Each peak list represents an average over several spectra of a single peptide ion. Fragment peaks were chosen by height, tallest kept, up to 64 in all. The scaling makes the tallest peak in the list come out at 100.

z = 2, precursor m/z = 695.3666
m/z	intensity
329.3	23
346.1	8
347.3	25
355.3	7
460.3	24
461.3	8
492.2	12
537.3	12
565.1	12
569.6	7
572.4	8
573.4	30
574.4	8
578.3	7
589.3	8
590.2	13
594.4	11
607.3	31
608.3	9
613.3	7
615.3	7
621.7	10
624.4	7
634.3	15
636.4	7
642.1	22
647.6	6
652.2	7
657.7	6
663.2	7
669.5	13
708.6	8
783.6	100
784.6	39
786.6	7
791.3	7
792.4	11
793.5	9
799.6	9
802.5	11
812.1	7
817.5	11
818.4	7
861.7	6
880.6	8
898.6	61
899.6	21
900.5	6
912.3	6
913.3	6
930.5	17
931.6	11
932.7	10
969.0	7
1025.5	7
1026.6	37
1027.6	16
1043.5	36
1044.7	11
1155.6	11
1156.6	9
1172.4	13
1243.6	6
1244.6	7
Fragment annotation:
329.3: y3-H2O
346.1: b3-H2O
347.3: y3
460.3: y4
461.3: y4 isotope
492.2: b4
573.4: y5
574.4: y5 isotope
578.3: y10++
589.3: b5-H2O
590.2: b5-NH3
607.3: b5
608.3: b5 isotope
669.5: y6-NH3
783.6: y7
784.6: y7 isotope
817.5: b7
818.4: b7 isotope
898.6: y8
899.6: y8 isotope
930.5: b8
931.6: b8 isotope
1025.5: b9-H2O
1026.6: y9
1027.6: y9 isotope
1043.5: b9
1044.7: b9 isotope
1155.6: y10 or b10-NH3
1243.6: b11
Hits:
#1 FSEQDPILIEAK 0.99
Monoisotopic mass: 1388.7187 Da; Backbone bonds with an ion: 8 of 11; Protein match: Vacuolar protein sorting-associated protein vps5 (vps5, Q9C0U7); Location: 359-370

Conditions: Sample from Schizosaccharomyces pombe. Peptide fragmentation: CID. The fragment scans are low resolution (about ±0.5 m/z).